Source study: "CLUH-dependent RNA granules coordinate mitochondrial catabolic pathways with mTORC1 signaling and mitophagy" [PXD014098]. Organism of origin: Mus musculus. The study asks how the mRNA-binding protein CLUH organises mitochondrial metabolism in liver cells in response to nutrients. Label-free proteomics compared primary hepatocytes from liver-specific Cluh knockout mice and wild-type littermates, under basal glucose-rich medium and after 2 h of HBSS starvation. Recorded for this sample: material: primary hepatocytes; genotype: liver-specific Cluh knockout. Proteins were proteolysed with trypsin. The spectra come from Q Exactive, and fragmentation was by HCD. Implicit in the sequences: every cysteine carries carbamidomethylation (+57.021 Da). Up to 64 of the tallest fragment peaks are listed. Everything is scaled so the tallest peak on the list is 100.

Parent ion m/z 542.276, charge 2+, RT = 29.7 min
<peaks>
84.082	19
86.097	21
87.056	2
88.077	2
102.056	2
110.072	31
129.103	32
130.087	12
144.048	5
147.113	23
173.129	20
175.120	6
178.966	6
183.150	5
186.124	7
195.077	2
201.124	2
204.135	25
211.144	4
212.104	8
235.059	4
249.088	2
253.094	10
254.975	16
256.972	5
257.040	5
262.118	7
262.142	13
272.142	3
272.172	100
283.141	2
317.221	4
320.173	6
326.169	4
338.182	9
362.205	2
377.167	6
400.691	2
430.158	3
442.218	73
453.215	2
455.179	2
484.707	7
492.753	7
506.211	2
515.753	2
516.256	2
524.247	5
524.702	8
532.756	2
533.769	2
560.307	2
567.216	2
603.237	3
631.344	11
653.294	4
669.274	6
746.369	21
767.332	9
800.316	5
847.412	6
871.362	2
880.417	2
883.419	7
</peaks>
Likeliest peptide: SLHDAENIGK, 0.99
Modified residues: none
Theoretical neutral mass: 1082.5356 Da
Intensity explained: 58%
Cleavages seen: 8 of 9
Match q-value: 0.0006
Protein: Long-chain-fatty-acid--CoA ligase 5 (Acsl5, Q8JZR0)
Location: 232-241
Precursor neutral mass: 1082.537 Da
Specificity: one end was not made by the enzyme
Peak identities:
84.082	Imm-K-NH3
86.097	Imm-L/I
87.056	Imm-N
102.056	Imm-E
110.072	Imm-H
129.103	y1-H2O
130.087	y1-NH3
147.113	y1
173.129	a2
186.124	y2-H2O
201.124	b2
204.135	y2
253.094	internal HD
272.142	y5-NH3 2+
317.221	y3
320.173	b3-H2O
338.182	b3
430.158	internal DAEN
442.218	y8 2+
453.215	b4
524.247	b5
533.769	prec-NH3 2+
560.307	y5
631.344	y6
653.294	b6
746.369	y7
767.332	b7
880.417	b8
883.419	y8